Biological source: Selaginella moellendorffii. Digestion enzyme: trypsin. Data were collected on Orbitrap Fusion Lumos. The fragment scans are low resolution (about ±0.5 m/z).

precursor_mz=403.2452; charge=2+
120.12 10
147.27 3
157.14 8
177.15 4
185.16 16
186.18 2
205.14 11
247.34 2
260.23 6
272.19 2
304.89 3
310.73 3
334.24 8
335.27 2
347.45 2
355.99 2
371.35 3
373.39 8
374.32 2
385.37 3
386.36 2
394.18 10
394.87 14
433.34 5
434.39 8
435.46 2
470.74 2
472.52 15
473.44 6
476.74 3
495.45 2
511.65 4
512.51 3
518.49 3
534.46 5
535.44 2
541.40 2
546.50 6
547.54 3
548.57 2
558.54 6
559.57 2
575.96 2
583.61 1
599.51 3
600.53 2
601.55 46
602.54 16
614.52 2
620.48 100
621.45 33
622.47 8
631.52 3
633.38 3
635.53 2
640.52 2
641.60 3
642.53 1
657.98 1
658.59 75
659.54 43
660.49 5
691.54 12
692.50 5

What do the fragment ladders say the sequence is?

Precursor m/z = 403.2452, charge = 2+, neutral mass = 804.476 Da.

The y series is read from the C-terminus and starts from water plus a proton (19.018):
y1 147.27: +128.25 = K/Q
y3 373.39: +226.12 = a gap that may be E + P, or L/I + L/I (this step gives no order)
y4 472.52: +99.13 = V
y5 601.55: +129.03 = E
y6 658.59: +57.04 = G
Last y ion to MH+: 146.89 = F

b ladder from the N-terminus, baseline proton = 1.007:
b2 205.14: +204.13 = a gap that may be C + T, or F + G, or G + M(+15.99) (this step gives no order)
b3 334.24: +129.10 = E
b4 433.34: +99.10 = V
b5 546.50: +113.16 = L/I
Delta mass, final b ion to full peptide (MH+ minus water): 240.97 = a gap that may be K/Q + L/I (this step gives no order)

Between the cleavages of b 546.50 and y 147.27, by the precursor mass: 112.72 = L/I

FGEVLLK is the matched peptide, and its calculated mass is 804.475 Da. Caveat: nothing in these steps tells L from I or K from Q.

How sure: 99%
Annotation: y1+ (147.27), a2+ (177.15), b2+ (205.14), b3+ (334.24), y3+ (373.39), y3+ iso1 (374.32), prec-H2O++ (394.18), b4+ (433.34), y4+ (472.52), y4+ iso1 (473.44), b5+ (546.50), b5+ iso1 (547.54), y5+ (601.55), y5+ iso1 (602.54), a6+ (631.52), y6-H2O+ (640.52), y6+ (658.59)